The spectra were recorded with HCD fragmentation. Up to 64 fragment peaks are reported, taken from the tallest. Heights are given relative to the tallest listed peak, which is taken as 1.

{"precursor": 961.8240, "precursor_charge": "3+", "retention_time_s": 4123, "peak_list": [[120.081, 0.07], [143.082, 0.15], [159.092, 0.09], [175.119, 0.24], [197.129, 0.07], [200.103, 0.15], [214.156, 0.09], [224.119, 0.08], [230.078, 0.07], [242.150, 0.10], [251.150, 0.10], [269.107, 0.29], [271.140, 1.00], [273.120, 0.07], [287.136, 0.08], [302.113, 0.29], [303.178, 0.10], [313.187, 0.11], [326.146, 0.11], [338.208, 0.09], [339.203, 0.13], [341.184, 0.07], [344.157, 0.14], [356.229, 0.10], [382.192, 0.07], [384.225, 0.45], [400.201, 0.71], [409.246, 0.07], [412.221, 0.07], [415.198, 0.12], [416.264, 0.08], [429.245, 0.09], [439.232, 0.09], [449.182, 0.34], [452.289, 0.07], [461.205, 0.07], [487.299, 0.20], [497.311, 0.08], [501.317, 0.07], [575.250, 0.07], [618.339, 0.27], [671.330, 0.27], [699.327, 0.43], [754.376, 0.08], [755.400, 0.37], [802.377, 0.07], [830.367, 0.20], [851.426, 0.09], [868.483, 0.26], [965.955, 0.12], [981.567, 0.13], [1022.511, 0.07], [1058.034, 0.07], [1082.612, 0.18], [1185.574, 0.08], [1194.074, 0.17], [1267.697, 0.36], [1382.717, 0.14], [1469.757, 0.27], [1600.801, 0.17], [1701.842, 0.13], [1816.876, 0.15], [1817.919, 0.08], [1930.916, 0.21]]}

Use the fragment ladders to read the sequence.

With a charge of 3+, the precursor at m/z 961.8240 amounts to 2882.450 Da as a neutral molecule.

y series, reading in from the C-terminus, initial value water plus a proton (19.018):
y1 175.119: +156.101 = R
y2 303.178: +128.059 = Q
y3 416.264: +113.086 = L/I
y4 487.299: +71.035 = A
y5 618.339: +131.040 = M
y6 755.400: +137.061 = H
y7 868.483: +113.083 = L/I
y8 981.567: +113.084 = L/I
y9 1082.612: +101.045 = T
y11 1267.697: +185.085 = a gap that could be A + N, or G + Q
y12 1382.717: +115.020 = D
y13 1469.757: +87.040 = S
y14 1600.801: +131.044 = M
y15 1701.842: +101.041 = T
y16 1816.876: +115.034 = D
y17 1930.916: +114.040 = N
Step from the last y ion to MH+: 952.54 = a stretch of undetermined residues

Stepping through the b ions from the N-terminus, beginning from a proton (1.007):
b2 143.082: +142.075 = tentatively A + A
b3 271.140: +128.058 = Q
b4 384.225: +113.085 = L/I
b5 497.311: +113.086 = L/I

Across the two ladders, b 497.311 to the complement of y 1930.916: 456.24 = a stretch of undetermined residues

So far the sequence reads [gap 142.075]QLL[gap 456.24]NDTMSD[gap 185.085]TLLHMALQR, with masses in place of the unread parts. Read L as L or I.

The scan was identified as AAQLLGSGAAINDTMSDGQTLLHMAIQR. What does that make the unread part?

142.075 Da is AA, whose residues add up to 142.074.
456.24 Da is GSGAAI, whose residues add up to 456.233.
185.085 Da is GQ, whose residues add up to 185.080.
Peptide mass: 2882.438 Da (calculated).

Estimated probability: 99%
Annotated peaks: y1 (175.119), y2 (303.178), y3 (416.264), y4 (487.299), y5 (618.339), y6 (755.400), y7 (868.483), y8 (981.567), y9 (1082.612), y11 (1267.697), y12 (1382.717), y13 (1469.757), y14 (1600.801), y15 (1701.842), y15²⁺ (851.426), y16 (1816.876), y17 (1930.916), y17²⁺ (965.955), y18²⁺ (1022.511), y23²⁺ (1194.074), b2 (143.082), b3 (271.140), b4 (384.225), b5 (497.311), y23-NH3²⁺ (1185.574), a4 (356.229), int. AQ (200.103), int. QL-CO (214.156), int. ND (230.078), int. QL (242.150), int. LH (251.150), int. HM (269.107), int. GSGA (273.120), int. GQT (287.136), int. AQL (313.187), int. LHM (382.192)